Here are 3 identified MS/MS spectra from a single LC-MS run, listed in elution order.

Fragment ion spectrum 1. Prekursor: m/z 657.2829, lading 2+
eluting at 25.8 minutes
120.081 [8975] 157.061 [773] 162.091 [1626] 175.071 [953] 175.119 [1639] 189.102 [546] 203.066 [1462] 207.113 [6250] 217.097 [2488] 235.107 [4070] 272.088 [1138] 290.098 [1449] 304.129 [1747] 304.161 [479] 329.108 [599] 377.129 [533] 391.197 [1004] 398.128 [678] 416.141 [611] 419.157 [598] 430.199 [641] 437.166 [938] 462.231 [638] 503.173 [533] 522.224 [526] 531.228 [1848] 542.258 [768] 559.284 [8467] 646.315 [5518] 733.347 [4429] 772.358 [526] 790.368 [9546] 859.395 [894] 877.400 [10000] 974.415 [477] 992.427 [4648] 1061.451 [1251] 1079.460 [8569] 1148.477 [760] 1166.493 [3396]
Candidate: FSSDSGSSPASER
Match confidence: 0.99
Competing matches: none in contention
Elemental formula: C52H80N16O24
Calculated monoisotopic mass: 1312.5531 Da
Explained intensity: 95%
Bonds covered: 12 of 12
Peak identities:
877.400,y9
790.368,y8
120.081,imm F
1079.460,y11
559.284,y5
207.113,a2
646.315,y6
992.427,y10
733.347,y7
235.107,b2
1166.493,y12
217.097,b2-H2O
531.228,y11-H2O++
304.129,b3-H2O
175.119,y1
203.066,int(SD)
290.098,int(SSD)
1061.451,y11-H2O
272.088,int(SSD-H2O)
391.197,y3
175.071,int(SS)
437.166,b4
859.395,y9-H2O
157.061,int(SS-H2O)
542.258,y5-NH3
1148.477,y12-H2O
430.199,y9-H2O++
462.231,y4
419.157,b4-H2O
377.129,int(SSDS)
772.358,y8-H2O
304.161,y2
974.415,y10-H2O

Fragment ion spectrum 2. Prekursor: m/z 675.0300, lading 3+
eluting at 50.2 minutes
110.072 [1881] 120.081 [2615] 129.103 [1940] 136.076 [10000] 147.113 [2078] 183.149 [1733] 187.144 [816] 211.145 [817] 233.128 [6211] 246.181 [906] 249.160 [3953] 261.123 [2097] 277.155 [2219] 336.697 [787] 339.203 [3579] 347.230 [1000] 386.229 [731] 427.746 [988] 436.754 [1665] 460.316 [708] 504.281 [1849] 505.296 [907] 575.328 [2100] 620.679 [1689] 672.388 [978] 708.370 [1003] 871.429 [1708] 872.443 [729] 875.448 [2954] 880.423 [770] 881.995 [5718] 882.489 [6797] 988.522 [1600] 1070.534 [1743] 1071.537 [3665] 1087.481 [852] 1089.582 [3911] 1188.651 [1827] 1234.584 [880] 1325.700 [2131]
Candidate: YPPIQVHVTLGNEDLTVK
Match confidence: 0.90
Competing matches: none in contention
Elemental formula: C92H147N23O28
Calculated monoisotopic mass: 2022.0786 Da
Explained intensity: 62%
Bonds covered: 11 of 17
Peak identities:
136.076,imm Y
233.128,a2
881.995,y16++
1089.582,y10
339.203,int(PIQ)
875.448,y8
1325.700,y12
575.328,int(PIQVH)
261.123,b2
147.113,y1
129.103,y1-H2O
110.072,imm H
1188.651,y11
183.149,int(PI-CO)
620.679,y17+++
988.522,y9
347.230,y3
672.388,int(PPIQVH)
246.181,y2
211.145,int(PI)
460.316,y4

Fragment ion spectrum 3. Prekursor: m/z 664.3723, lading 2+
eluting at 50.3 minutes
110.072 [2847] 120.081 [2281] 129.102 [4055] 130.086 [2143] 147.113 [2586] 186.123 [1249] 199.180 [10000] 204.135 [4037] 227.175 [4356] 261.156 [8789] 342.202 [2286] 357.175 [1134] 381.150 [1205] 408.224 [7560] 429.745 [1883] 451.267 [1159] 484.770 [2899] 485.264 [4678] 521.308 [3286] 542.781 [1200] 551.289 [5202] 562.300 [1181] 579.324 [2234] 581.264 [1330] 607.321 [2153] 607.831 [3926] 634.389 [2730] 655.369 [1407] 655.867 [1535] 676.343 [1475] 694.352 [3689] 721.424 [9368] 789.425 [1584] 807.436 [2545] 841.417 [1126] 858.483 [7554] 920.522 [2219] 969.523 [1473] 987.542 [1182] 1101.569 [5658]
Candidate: LLN[Deamidated]QHSLLFGGK
Match confidence: 0.95
Competing matches: none in contention
Elemental formula: C61H98N16O17
Calculated monoisotopic mass: 1326.7296 Da
Explained intensity: 95%
Bonds covered: 11 of 11
Peak identities:
199.180,a2
721.424,y7
261.156,y3
408.224,y4
858.483,y8
1101.569,y10
551.289,y10++
485.264,y9-NH3++
227.175,b2
129.102,y1-H2O
204.135,y2
607.831,y11++
694.352,b6
521.308,y5
484.770,y9-H2O++
110.072,imm H
634.389,y6
147.113,y1
807.436,b7
342.202,b3
120.081,imm F
579.324,a5
920.522,b8
607.321,b5
130.086,y1-NH3
429.745,y8++
789.425,b7-H2O
655.867,prec-H2O++ M+1
676.343,b6-H2O
969.523,y9-NH3
655.369,prec-H2O++
186.123,y2-H2O
381.150,int(N[Deamidated]QH)
451.267,int(HSLL)
357.175,int(LN[Deamidated]Q)

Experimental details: Sampled organism(s): Homo sapiens. Fragmentation by HCD.